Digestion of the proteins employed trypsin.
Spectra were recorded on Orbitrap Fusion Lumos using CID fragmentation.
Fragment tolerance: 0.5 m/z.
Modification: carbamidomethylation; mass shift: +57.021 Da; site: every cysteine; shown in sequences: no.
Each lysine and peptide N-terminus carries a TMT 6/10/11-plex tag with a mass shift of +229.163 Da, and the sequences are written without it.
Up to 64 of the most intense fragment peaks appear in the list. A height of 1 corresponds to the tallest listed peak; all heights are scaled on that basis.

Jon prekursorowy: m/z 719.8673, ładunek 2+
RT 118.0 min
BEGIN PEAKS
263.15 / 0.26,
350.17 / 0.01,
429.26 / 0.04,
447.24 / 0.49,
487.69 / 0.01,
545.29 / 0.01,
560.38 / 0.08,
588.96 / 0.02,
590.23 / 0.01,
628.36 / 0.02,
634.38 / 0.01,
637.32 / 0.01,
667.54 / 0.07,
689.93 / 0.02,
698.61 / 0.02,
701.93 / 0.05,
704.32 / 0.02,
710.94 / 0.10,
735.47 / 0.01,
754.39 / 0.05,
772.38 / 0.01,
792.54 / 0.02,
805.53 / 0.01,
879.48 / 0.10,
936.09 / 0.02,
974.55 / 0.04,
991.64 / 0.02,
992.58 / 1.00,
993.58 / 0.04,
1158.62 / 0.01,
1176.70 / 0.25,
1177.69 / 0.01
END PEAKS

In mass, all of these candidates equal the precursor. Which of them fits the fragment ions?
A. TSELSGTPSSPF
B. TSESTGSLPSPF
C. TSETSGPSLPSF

TSESTGSLPSPF, listed as B. Matching b and y ions: 3 for A, 12 for B and 4 for C.

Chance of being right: 99%
Ions assigned: {"263.15": "y2", "350.17": "y3", "447.24": "y4", "560.38": "y5", "634.38": "b4", "735.47": "b5", "792.54": "b6", "879.48": "b7", "992.58": "b8", "1176.70": "b10", "429.26": "y4-H2O", "974.55": "b8-H2O", "1158.62": "b10-H2O", "710.94": "parent-H2O++", "993.58": "b8 M+1", "1177.69": "b10 M+1"}